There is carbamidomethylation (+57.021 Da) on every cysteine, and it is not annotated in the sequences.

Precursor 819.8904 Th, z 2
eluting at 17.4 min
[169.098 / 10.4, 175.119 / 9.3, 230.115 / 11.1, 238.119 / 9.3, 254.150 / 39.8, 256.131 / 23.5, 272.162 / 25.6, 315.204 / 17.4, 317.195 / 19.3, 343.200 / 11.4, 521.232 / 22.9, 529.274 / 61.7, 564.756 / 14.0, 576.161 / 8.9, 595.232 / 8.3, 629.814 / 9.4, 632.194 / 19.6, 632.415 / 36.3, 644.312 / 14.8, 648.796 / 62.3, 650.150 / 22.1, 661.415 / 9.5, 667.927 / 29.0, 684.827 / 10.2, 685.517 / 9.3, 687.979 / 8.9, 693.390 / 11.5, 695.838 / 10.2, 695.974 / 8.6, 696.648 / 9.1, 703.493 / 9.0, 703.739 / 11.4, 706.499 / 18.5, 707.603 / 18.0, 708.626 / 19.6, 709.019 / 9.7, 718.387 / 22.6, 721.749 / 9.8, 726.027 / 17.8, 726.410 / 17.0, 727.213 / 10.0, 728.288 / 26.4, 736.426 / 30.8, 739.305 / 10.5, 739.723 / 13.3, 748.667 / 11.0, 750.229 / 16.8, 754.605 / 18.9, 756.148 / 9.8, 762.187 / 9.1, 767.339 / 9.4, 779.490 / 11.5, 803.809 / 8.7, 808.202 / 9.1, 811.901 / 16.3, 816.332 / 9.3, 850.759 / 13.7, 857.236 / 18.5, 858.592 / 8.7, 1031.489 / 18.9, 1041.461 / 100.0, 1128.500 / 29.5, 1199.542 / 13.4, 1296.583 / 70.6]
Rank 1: LSAAPASPAGGDDPDAAR
Match probability: 99%
Precursor mass error: +1.0 ppm
Backbone bonds with an ion: 9 of 17
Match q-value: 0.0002
Order not shown by the fragments: L1-A3, P8-D12, P14-D15
Peak labels: 175.119: y1 | 317.195: y3 | 529.274: y5 | 644.312: y6 | 1041.461: y11 | 521.232: y11++ | 1128.500: y12 | 564.756: y12++ | 1199.542: y13 | 1296.583: y14 | 648.796: y14++ | 272.162: b3 | 343.200: b4 | 254.150: b3-H2O | 315.204: a4 | 169.098: int(AP) | 230.115: int(SAA) | 238.119: int(PAS-H2O) | 256.131: int(PAS)

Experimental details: Digestion protease: trypsin. Mass spectrometer LTQ Orbitrap Elite, fragmentation HCD.